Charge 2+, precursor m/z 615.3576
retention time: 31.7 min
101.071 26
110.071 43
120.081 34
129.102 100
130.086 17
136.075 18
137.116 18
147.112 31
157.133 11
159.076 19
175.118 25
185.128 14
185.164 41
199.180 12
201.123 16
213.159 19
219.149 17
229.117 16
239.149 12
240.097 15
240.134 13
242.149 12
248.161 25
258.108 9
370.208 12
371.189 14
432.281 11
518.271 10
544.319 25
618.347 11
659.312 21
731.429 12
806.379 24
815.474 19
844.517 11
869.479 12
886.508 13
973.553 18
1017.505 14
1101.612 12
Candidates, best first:
1. KQELLE[Carbamidomethyl]ALTK (high)
Modified residues: carbamidomethylation on E6 | Chemical formula: C54H96N14O18 | Calculated mass: 1228.7027 Da | Precursor mass error: -1.7 ppm | Protein match: X-ray repair cross-complementing protein 6 (XRCC6, P12956) | Taxon: Homo sapiens | Order not fixed by the main ion series: none
Peaks accounted for:
101.071 26 [imm(Q)]
110.071 43 [none]
120.081 34 [none]
129.102 100 [y1-H2O]
130.086 17 [y1-NH3]
136.075 18 [none]
137.116 18 [none]
147.112 31 [y1]
157.133 11 [none]
159.076 19 [none]
175.118 25 [none]
185.128 14 [none]
185.164 41 [none]
199.180 12 [none]
201.123 16 [none]
213.159 19 [none]
219.149 17 [none]
229.117 16 [none]
239.149 12 [b2-H2O]
240.097 15 [none]
240.134 13 [b2-NH3]
242.149 12 [none]
248.161 25 [y2]
258.108 9 [none]
370.208 12 [none]
371.189 14 [none]
432.281 11 [y4]
518.271 10 [none]
544.319 25 [none]
618.347 11 [y5]
659.312 21 [none]
731.429 12 [y6]
806.379 24 [none]
815.474 19 [none]
844.517 11 [y7]
869.479 12 [b7]
886.508 13 [none]
973.553 18 [y8]
1017.505 14 [none]
1101.612 12 [y9]

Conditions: Material from Homo sapiens was analysed. Sample conditions: strain: HEK293T; material: nuclear extract pull-down; extract: mononucleosome pull-down, in-gel digest; bait: H2AK119ub1 mononucleosome and unmodified H2A mononucleosome mixed. Enzyme: trypsin. Instrument: Q Exactive (fragmentation by HCD).